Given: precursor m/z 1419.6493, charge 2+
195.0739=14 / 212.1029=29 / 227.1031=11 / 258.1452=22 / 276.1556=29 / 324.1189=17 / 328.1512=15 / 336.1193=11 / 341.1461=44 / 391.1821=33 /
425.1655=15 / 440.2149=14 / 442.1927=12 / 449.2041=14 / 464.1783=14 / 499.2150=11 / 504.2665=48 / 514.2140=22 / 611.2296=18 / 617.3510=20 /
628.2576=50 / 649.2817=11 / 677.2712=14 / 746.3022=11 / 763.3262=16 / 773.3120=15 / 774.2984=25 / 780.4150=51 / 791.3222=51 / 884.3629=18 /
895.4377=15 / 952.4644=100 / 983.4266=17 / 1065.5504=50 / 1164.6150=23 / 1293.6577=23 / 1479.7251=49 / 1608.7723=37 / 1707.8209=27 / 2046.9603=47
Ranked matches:
1. NPETGEYPNEVEGEEVIGDYIIDEK 99%
Modified residues: none
Calculated mass: 2837.2767 Da
Precursor error: +2.6 ppm
Bonds covered: 19 of 24
Measured neutral mass: 2837.284 Da
Stretches of unproven order: N1-P2, P8-E10, G13-E14, E24-K25
Identified fragments:
m/z 195.0739: b2-NH3+
m/z 212.1029: b2+
m/z 227.1031: int. PE
m/z 258.1452: y2-H2O+
m/z 276.1556: y2+
m/z 324.1189: b3-NH3+
m/z 328.1512: int. PET
m/z 336.1193: int. GDY
m/z 341.1461: b3+
m/z 391.1821: y3+
m/z 425.1655: b4-NH3+
m/z 440.2149: int. PNEV
m/z 442.1927: b4+
m/z 449.2041: int. IGDY
m/z 499.2150: b5+
m/z 504.2665: y4+
m/z 514.2140: int. PETGE
m/z 611.2296: b6-NH3+
m/z 617.3510: y5+
m/z 628.2576: b6+
m/z 763.3262: a7+
m/z 773.3120: b7-H2O+
m/z 774.2984: b7-NH3+
m/z 780.4150: y6+
m/z 791.3222: b7+
m/z 895.4377: y7+
m/z 952.4644: y8+
m/z 1065.5504: y9+
m/z 1164.6150: y10+
m/z 1293.6577: y11+
m/z 1479.7251: y13+
m/z 1608.7723: y14+
m/z 1707.8209: y15+

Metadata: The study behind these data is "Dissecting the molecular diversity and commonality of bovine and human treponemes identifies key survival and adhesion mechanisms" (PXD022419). Sample conditions: organism: Treponema phagedenis; material: cell pellet. The digest was prepared with trypsin. The peptides were measured on Q Exactive.